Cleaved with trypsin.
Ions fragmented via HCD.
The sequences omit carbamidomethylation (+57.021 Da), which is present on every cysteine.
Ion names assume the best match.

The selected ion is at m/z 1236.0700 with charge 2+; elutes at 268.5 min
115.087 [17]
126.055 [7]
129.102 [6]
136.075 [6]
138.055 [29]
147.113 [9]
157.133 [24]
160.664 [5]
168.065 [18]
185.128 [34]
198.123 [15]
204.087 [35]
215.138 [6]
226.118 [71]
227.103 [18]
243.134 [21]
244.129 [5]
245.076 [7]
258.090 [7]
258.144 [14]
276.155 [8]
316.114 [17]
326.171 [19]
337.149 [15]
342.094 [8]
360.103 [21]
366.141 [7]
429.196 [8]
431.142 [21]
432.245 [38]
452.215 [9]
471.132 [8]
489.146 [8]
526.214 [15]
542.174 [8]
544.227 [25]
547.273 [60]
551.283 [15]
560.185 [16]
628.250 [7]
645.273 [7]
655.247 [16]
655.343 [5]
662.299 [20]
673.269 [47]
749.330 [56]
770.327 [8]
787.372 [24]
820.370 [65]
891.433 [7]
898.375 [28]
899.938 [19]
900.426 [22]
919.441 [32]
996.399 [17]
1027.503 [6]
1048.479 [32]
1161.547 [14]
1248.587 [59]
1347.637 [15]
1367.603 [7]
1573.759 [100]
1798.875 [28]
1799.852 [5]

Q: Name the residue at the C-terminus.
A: K, lysine.

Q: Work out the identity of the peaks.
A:
  129.102 y1-H2O
  147.113 y1
  157.133 a2
  185.128 b2
  198.123 int(PQ-CO)
  215.138 int(LE-CO)
  226.118 int(PQ)
  227.103 int(EP)
  243.134 int(LE)
  245.076 int(ED)
  258.144 y2-H2O
  276.155 y2
  326.171 int(PEV)
  342.094 int(EDD-H2O)
  360.103 int(EDD)
  429.196 b4
  432.245 y4
  452.215 int(EPQP)
  489.146 int(EDDE)
  526.214 b5-H2O
  544.227 b5
  547.273 y5
  551.283 int(PQPEV)
  645.273 y6-NH3
  655.247 b6-H2O
  662.299 y6
  673.269 b6
  749.330 y7
  770.327 b7
  787.372 y15++
  820.370 y8
  891.433 y17-NH3++
  898.375 b8
  899.938 y17++
  919.441 y9
  1048.479 y10
  1161.547 y11
  1248.587 y12
  1573.759 y15
  1798.875 y17

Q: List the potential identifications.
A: ALEDDEPQPEVSLEVASDN[Deamidated]GVEK
Match confidence: 99%

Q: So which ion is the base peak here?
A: The ion y15 gives the peak at m/z 1573.759; it corresponds to the last 15 residues (PEVSLEVASDNGVEK), charge 1+.

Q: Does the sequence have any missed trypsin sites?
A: No missed cleavages.

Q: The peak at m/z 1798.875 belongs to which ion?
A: The ion y17 gives the peak at m/z 1798.875; it corresponds to the last 17 residues (PQPEVSLEVASDNGVEK), charge 1+.

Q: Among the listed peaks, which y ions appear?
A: y1, y2, y4, y5, y6, y7, y8, y9, y10, y11, y12, y15 and y17.